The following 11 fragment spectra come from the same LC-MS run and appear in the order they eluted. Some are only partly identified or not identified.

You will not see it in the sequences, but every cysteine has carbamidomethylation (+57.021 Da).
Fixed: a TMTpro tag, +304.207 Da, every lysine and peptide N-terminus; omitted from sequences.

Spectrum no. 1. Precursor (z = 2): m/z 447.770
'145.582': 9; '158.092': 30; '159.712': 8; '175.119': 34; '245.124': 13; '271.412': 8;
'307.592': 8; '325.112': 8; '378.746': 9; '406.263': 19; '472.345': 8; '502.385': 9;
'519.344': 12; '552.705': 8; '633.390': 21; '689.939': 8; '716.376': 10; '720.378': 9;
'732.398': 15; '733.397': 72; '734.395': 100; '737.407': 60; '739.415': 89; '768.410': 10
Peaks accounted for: none
Leading candidate: not identified

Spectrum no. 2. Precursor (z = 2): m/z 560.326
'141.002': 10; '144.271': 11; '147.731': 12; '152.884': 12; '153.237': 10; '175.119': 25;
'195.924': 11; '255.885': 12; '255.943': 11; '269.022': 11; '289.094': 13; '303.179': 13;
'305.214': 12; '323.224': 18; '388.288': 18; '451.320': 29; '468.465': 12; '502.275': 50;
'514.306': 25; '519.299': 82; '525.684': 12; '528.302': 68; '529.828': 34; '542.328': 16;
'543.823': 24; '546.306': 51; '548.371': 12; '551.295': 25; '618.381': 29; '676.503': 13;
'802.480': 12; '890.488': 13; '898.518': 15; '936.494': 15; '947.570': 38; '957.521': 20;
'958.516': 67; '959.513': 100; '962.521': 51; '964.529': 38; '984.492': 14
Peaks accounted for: none
Leading candidate: unidentified

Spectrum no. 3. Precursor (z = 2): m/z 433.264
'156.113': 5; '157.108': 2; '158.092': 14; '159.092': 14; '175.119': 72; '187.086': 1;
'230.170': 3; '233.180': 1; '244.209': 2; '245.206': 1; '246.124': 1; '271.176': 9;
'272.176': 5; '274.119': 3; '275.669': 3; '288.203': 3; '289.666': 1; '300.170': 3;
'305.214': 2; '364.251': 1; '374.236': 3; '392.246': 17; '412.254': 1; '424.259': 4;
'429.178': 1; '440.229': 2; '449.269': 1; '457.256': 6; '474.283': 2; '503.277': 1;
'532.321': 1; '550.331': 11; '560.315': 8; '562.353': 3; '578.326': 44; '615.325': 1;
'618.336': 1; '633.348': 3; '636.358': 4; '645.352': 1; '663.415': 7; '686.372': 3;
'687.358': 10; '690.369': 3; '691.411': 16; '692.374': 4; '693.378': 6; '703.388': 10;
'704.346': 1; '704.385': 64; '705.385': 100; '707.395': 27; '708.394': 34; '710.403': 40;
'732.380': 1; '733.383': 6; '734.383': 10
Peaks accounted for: none
Leading candidate: no confident match

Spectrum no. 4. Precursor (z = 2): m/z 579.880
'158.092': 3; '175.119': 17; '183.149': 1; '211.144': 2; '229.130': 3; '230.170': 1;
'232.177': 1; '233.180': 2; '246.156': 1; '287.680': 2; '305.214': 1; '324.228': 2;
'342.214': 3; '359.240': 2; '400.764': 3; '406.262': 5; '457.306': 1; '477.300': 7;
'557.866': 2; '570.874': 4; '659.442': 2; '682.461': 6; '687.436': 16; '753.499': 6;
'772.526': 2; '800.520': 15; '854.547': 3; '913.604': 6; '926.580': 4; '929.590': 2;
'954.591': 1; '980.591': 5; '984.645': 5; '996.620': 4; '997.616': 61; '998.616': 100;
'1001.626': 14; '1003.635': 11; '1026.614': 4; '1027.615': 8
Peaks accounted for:
175.119 y1
246.156 y2
359.240 y3
682.461 y6
753.499 y7
406.262 b1
477.300 b2
687.436 b4
800.520 b5
913.604 b6
984.645 b7
158.092 y1-NH3
229.130 y2-NH3
342.214 y3-NH3
659.442 a4
772.526 a5
570.874 precursor-H2O(2+)
324.228 int(PLI)
305.214 tag ion
Leading candidate: TAPLILAR (firm, 99%)
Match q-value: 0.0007

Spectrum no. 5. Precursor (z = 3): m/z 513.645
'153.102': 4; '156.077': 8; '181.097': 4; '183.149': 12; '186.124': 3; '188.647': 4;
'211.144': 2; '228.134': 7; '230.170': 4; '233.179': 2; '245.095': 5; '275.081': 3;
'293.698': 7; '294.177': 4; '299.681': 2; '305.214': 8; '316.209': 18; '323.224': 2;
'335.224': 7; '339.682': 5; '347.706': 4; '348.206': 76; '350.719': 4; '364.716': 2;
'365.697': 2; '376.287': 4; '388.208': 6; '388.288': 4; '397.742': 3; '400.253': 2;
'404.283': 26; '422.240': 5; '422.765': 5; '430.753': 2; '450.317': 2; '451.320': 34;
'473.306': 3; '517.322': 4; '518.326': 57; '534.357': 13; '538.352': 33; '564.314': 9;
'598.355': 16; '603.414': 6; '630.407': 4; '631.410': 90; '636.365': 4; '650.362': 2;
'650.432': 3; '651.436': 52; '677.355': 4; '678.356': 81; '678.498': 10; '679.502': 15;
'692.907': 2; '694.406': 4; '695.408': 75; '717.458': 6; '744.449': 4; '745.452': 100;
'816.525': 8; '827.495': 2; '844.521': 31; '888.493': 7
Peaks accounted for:
451.320 y1
598.355 y2
299.681 y2(2+)
695.408 y3
348.206 y3(2+)
397.742 y4(2+)
404.283 b1
518.326 b2
631.410 b3
745.452 b4
844.521 b5
534.357 y2-CH4SO
316.209 y3-CH4SO(2+)
827.495 b5-NH3
376.287 a1
603.414 a3
717.458 a4
816.525 a5
228.134 int(NI)
245.095 int(PM[+15.9949])
305.214 tag ion
Leading candidate: VNINVPM[+15.9949]K (firm, 99%)
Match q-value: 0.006

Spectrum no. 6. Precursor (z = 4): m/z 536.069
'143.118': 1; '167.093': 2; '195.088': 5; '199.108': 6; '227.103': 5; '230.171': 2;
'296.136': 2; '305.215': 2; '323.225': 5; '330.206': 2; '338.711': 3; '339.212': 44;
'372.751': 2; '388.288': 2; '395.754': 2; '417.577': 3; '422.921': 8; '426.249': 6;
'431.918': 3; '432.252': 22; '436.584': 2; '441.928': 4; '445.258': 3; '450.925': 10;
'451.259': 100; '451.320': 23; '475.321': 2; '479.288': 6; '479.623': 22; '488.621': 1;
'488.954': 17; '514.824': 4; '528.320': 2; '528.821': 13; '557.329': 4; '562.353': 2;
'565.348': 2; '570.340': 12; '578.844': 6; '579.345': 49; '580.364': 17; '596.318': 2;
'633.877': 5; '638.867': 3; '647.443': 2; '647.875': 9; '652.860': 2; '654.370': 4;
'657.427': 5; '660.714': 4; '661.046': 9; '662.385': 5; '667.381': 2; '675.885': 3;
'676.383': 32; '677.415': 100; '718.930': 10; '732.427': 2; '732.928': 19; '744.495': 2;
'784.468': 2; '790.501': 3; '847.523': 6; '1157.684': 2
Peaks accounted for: none
Leading candidate: none found

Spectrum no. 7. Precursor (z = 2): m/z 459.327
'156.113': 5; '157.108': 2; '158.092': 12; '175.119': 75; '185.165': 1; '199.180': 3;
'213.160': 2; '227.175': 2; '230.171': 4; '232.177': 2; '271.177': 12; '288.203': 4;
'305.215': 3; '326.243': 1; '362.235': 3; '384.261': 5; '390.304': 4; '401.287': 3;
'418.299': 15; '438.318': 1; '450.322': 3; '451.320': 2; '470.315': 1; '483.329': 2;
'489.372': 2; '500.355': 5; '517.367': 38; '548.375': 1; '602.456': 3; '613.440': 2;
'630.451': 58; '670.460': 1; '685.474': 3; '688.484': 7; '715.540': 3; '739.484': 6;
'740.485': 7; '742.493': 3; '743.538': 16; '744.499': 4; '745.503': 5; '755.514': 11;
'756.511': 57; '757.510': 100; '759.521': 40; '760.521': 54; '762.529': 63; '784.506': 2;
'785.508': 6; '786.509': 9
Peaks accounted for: none
Leading candidate: none found

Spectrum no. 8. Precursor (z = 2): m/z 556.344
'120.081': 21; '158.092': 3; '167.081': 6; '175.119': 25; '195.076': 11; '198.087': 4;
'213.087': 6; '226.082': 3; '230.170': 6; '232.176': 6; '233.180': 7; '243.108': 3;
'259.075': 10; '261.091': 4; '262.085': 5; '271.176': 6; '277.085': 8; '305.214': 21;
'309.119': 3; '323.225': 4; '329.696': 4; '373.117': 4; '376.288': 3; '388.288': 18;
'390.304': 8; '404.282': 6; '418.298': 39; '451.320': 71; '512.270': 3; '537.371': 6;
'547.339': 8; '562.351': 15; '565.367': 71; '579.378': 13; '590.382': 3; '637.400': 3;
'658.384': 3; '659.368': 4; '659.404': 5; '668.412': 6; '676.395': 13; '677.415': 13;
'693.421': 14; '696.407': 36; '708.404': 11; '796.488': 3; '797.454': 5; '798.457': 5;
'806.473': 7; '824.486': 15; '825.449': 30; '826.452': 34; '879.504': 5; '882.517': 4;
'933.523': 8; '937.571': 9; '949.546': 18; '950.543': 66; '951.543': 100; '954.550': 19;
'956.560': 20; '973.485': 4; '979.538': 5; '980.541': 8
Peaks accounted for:
175.119 y1
708.404 y6
404.282 b1
590.382 b3
677.415 b4
824.486 b5
937.571 b6
158.092 y1-NH3
271.176 y2-NH3
659.404 b4-H2O
806.473 b5-H2O
376.288 a1
796.488 a5
547.339 precursor-H2O(2+)
120.081 immonium F
305.214 tag ion
Leading candidate: VSVSFIR (good, 90%)
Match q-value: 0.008

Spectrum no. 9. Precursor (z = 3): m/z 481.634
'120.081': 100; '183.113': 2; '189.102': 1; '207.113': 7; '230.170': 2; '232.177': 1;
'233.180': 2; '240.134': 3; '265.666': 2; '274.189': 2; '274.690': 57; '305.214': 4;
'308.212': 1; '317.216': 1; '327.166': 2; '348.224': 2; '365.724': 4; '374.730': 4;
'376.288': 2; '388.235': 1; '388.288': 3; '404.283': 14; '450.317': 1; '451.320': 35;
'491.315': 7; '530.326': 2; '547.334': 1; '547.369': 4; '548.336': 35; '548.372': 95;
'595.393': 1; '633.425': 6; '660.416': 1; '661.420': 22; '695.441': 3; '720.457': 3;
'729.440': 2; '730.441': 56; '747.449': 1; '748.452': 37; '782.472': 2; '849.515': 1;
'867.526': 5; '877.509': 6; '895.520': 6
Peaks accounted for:
451.320 y1
548.372 y2
274.690 y2(2+)
695.441 y3
348.224 y3(2+)
782.472 y4
404.283 b1
491.315 b2
548.336 b3
661.420 b4
748.452 b5
895.520 b6
530.326 b3-H2O
730.441 b5-H2O
877.509 b6-H2O
376.288 a1
633.425 a4
720.457 a5
867.526 a6
120.081 immonium F
305.214 tag ion
Leading candidate: VSGISFPK (firm, 99%)
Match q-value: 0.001

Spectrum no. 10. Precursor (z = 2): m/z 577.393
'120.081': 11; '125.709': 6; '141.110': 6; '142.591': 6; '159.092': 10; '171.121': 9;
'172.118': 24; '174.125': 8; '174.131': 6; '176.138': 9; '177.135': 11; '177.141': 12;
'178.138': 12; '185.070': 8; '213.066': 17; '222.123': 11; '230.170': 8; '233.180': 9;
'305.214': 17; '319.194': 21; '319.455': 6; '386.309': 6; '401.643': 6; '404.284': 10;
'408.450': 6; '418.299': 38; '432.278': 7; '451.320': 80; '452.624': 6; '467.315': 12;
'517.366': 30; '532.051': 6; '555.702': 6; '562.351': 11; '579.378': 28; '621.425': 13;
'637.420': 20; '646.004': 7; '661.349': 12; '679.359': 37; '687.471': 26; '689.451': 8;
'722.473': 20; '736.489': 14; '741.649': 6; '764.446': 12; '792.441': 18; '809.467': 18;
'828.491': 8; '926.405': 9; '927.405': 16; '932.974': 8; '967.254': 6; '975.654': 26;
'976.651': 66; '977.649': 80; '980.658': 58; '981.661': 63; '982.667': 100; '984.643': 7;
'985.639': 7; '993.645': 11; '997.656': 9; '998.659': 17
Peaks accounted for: none
Leading candidate: unassigned

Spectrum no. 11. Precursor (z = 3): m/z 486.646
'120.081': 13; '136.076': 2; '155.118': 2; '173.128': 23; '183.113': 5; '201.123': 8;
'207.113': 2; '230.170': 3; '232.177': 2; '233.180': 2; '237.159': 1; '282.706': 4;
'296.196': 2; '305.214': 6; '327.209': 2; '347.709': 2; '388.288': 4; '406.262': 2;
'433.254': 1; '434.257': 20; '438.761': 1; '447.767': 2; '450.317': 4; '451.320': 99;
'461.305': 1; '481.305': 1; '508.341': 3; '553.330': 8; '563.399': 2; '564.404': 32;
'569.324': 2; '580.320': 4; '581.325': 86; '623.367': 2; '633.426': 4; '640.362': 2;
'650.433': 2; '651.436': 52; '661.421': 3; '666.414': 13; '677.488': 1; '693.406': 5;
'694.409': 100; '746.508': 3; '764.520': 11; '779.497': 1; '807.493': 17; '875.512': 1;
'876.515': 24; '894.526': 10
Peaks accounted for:
451.320 y1
564.404 y2
282.706 y2(2+)
651.436 y3
764.520 y4
434.257 b1
581.325 b2
694.409 b3
807.493 b4
894.526 b5
633.426 y3-H2O
746.508 y4-H2O
876.515 b5-H2O
406.262 a1
553.330 a2
666.414 a3
779.497 a4
173.128 int(LS-CO)
183.113 int(LS-H2O)
201.123 int(LS)
120.081 immonium F
305.214 tag ion
Leading candidate: EFILSLK (firm, 98%)
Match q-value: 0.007

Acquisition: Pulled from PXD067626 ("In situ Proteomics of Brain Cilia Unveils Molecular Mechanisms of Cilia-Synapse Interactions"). Species sampled: Mus musculus. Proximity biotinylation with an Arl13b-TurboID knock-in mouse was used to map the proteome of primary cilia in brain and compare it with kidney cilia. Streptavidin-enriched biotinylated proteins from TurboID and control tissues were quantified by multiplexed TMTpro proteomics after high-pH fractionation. Streptavidin bead enrichment of biotinylated proteins, on-bead trypsin digestion, TMTpro labelling, pooling, high-pH reversed-phase fractionation (6 or 12 fractions); nanoLC on Accucore C18 with FAIMS on Orbitrap Exploris 480 or Ascend, HCD MS2. Recorded for this sample: extract: streptavidin-enriched biotinylated proteins; fraction: fraction 10. The protease here was trypsin. The peptide ions were fragmented by HCD.